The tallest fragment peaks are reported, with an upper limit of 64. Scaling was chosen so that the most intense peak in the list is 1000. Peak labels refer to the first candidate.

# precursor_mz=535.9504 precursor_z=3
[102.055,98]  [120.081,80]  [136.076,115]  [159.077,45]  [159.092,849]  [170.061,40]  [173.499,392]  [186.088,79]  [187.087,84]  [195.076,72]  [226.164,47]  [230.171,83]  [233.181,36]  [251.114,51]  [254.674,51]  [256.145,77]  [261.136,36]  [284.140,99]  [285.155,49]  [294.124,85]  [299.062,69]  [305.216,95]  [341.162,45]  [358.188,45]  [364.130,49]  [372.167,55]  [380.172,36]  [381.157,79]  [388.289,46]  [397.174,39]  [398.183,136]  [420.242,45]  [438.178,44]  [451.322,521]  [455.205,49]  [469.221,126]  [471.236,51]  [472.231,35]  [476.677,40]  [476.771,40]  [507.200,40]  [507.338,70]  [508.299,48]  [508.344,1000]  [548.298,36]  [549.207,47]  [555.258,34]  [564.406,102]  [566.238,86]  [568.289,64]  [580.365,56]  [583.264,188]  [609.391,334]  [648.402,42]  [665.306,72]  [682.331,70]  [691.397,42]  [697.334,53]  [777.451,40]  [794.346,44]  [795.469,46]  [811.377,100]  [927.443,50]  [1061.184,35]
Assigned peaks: y1 +K(+304.21) at 451.322, y1^2 at 226.164, y2 +G at 508.344, y2^2 at 254.674, y3 +T at 609.391, y4 +W at 795.469, b3 +NPW at 398.183, b4 +G at 455.205, b5 +Q at 583.264, b6 +V at 682.331, b7 +E at 811.377, b2-17 at 195.076, b3-18 at 380.172, b3-17 at 381.157, b4-17 at 438.178, b5-17 at 566.238, b6-17 at 665.306, b7-17 at 794.346, TG internal at 159.077, GQ internal at 186.088, PW-28 internal at 256.145, PW internal at 284.140, GQV internal at 285.155, PWG internal at 341.162, WGQ internal at 372.167, PWGQ internal at 469.221, WGQV internal at 471.236, PWGQV internal at 568.289, PWGQVE internal at 697.334, immonium E at 102.055, immonium W at 159.092, intact tag at 305.216
Leading candidate: NPWGQVEWTGK(+304.21) (0.99)
PTMs: a TMTpro tag on K11; Chemical formula: C68[13C]7H109N17[15N]2O20; Calculated mass: 1604.8272 Da; Precursor neutral mass: 1604.829 Da; Stretches of unproven order: N1-W3

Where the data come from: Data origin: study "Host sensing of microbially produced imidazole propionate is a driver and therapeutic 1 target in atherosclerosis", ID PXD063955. The sample analysed here came from Mus musculus. Digest: trypsin. The peptide ions were fragmented by HCD; the mass spectrometer was Orbitrap Fusion.